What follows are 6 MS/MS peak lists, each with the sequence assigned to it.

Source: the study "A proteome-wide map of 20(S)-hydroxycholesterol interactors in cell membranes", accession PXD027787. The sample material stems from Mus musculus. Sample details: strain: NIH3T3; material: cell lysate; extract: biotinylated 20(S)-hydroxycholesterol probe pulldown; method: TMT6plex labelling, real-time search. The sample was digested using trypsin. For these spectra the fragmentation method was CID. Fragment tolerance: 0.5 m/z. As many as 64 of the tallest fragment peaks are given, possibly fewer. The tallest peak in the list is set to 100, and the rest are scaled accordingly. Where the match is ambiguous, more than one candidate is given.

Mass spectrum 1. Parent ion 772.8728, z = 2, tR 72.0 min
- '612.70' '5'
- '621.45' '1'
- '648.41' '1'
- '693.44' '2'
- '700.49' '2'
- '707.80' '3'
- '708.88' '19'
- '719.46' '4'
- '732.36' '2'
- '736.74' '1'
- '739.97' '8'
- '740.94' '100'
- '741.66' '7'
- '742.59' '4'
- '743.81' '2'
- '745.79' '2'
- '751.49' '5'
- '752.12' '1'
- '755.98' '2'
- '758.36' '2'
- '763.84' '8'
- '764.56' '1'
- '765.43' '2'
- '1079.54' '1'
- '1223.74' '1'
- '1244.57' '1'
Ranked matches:
#1 (+229.16)-AAFENQM(+15.99)SVM(+15.99)R (0.90)
Cleavages seen: 0 of 10
Peak annotations:
mz,ion
763.84,precursor-H2O++

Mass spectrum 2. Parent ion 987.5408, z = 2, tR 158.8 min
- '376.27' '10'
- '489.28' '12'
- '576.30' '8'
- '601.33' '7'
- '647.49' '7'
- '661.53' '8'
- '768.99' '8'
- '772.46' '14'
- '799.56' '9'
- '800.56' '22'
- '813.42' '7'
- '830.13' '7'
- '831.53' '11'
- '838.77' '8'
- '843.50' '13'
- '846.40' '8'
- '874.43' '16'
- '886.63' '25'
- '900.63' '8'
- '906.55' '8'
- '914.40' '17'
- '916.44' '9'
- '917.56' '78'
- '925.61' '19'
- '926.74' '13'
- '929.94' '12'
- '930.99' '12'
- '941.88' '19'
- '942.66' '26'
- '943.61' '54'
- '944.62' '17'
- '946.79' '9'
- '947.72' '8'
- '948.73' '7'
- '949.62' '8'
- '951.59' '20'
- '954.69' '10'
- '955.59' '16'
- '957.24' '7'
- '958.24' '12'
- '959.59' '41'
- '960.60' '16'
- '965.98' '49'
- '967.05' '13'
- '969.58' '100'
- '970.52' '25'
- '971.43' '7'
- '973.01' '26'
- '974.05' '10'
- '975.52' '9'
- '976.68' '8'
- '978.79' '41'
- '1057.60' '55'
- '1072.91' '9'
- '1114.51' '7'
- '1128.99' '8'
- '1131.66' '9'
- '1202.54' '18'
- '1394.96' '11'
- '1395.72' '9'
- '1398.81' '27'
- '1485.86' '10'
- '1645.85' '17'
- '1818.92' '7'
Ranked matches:
#1 (+229.16)-VC(+57.02)SPVAVDGLC(+57.02)LLSVR (0.99)
Cleavages seen: 7 of 15
Peak annotations:
mz,ion
489.28,b2
576.30,b3
772.46,b5
843.50,b6
900.63,y8-NH3
917.56,y8
942.66,b7
978.79,precursor-H2O++
1057.60,b8
1131.66,y10
1398.81,y13
1485.86,y14
1645.85,y15

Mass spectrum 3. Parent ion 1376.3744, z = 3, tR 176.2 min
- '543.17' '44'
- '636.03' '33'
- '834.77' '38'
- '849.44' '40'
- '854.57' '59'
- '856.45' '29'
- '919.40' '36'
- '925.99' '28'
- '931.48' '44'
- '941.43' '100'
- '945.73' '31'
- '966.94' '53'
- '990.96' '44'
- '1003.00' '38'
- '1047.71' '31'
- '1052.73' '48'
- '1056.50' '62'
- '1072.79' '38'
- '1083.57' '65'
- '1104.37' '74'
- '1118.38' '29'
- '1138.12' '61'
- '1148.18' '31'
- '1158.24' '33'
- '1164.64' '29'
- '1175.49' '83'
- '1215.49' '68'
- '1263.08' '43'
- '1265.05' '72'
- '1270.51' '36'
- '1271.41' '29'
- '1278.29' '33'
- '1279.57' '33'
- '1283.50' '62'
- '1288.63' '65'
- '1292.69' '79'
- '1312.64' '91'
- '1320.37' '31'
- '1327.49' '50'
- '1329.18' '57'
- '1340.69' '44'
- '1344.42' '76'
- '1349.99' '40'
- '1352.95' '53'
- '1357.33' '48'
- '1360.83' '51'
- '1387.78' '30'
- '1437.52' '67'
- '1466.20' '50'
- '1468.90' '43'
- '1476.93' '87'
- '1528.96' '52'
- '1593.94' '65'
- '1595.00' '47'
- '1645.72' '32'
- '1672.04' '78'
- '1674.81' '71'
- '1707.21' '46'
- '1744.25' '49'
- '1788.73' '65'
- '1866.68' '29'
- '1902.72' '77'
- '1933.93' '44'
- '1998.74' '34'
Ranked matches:
#1 (+229.16)-ALTQVLSQANTGGVQSTLLLNNEGSLLAYSGYGDTDAR (0.90)
Cleavages seen: 12 of 37
Peak annotations:
mz,ion
854.57,y8
941.43,y9
1047.71,b19-H2O++
1104.37,y10
1175.49,y11
1215.49,y23++
1279.57,y24++
1288.63,y12
1320.37,b24++
1329.18,y25++
1476.93,b27++
1674.81,y16
1788.73,y17
1902.72,y18

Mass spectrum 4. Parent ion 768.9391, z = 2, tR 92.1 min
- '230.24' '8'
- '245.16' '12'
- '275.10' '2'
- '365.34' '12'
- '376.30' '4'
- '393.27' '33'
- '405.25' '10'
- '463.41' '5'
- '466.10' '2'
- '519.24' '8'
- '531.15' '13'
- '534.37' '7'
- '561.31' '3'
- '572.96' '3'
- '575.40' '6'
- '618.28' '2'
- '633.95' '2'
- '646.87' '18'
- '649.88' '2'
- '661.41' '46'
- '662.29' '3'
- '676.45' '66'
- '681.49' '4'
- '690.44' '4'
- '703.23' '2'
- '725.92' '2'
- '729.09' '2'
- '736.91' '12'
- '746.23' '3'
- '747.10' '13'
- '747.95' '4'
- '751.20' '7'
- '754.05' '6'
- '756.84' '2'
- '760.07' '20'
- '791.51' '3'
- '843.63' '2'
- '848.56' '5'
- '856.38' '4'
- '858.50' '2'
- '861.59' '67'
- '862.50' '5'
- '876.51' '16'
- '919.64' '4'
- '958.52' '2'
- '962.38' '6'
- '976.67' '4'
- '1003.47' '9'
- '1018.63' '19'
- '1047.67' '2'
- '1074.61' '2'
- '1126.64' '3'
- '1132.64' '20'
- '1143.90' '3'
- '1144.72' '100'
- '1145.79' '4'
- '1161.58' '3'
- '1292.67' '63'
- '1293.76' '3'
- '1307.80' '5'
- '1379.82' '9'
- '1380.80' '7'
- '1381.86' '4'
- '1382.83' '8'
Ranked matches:
#1 (+229.16)-YPADSLPTSK(+229.16) (0.99)
Cleavages seen: 7 of 9
Peak annotations:
mz,ion
365.34,a1
376.30,y1
393.27,b1
463.41,y2
561.31,b3
572.96,y9++
661.41,y4
662.29,y4 isotope
676.45,b4
760.07,precursor-H2O++
843.63,y6-H2O
848.56,a6
858.50,b6-H2O
861.59,y6
862.50,y6 isotope
876.51,b6
958.52,y7-H2O
976.67,y7
1047.67,y8
1074.61,b8
1126.64,y9-H2O
1144.72,y9
1145.79,y9 isotope
1161.58,b9

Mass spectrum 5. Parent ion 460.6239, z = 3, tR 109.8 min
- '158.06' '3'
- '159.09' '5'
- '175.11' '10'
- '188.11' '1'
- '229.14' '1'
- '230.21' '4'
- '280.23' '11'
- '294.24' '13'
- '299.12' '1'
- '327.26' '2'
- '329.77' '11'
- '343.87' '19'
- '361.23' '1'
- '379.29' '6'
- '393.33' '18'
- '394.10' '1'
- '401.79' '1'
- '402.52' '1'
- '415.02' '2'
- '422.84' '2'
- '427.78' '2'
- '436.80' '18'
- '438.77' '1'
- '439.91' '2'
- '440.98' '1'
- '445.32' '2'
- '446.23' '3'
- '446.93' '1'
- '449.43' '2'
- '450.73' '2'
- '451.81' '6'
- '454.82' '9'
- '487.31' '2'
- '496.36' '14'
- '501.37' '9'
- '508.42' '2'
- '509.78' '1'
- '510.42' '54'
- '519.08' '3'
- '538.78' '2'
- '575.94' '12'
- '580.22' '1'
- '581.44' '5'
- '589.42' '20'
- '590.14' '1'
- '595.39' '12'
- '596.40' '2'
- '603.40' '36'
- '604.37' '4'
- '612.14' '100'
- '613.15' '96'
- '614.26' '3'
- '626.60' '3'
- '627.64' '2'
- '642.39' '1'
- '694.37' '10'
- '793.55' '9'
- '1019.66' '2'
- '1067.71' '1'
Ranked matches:
#1 (+229.16)-K(+229.16)VVSFWR (0.99)
Cleavages seen: 6 of 6
Peak annotations:
mz,ion
158.06,y1-NH3
159.09,immonium W
175.11,y1
294.24,b1++
343.87,b2++
393.33,b3++
427.78,b4-H2O++
436.80,b4++
454.82,precursor-H2O+++
501.37,b5-H2O++
508.42,y3
510.42,b5++
595.39,y4
596.40,y4 isotope
603.40,b6++
694.37,y5
793.55,y6
1019.66,b5

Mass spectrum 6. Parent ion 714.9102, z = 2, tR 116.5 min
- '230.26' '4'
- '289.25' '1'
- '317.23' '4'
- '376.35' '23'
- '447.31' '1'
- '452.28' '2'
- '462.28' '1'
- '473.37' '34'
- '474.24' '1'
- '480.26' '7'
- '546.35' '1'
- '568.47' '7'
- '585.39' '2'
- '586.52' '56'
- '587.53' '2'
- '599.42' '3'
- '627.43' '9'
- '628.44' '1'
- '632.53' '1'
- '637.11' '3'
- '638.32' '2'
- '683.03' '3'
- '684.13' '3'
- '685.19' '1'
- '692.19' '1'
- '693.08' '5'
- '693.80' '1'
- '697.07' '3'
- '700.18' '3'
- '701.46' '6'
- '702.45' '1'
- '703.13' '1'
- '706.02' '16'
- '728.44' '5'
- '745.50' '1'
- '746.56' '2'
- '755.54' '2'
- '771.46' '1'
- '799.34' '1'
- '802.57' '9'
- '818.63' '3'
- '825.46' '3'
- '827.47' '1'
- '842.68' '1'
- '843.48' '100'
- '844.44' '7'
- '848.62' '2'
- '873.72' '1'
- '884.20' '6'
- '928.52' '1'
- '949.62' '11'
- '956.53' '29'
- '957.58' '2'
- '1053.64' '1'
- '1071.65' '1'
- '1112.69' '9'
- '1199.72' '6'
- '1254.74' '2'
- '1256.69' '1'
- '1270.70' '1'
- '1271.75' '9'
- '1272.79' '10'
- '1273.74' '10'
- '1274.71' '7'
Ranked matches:
#1 (+229.16)-SYFTDLPK(+229.16) (0.99)
Cleavages seen: 7 of 7
Peak annotations:
mz,ion
317.23,b1
376.35,y1
452.28,a2
473.37,y2
474.24,y2 isotope
480.26,b2
568.47,y3-H2O
586.52,y3
587.53,y3 isotope
599.42,a3
627.43,b3
628.44,b3 isotope
701.46,y4
702.45,y4 isotope
706.02,precursor-H2O++
728.44,b4
802.57,y5
825.46,b5-H2O
843.48,b5
844.44,b5 isotope
949.62,y6
956.53,b6
957.58,b6 isotope
1053.64,b7
1112.69,y7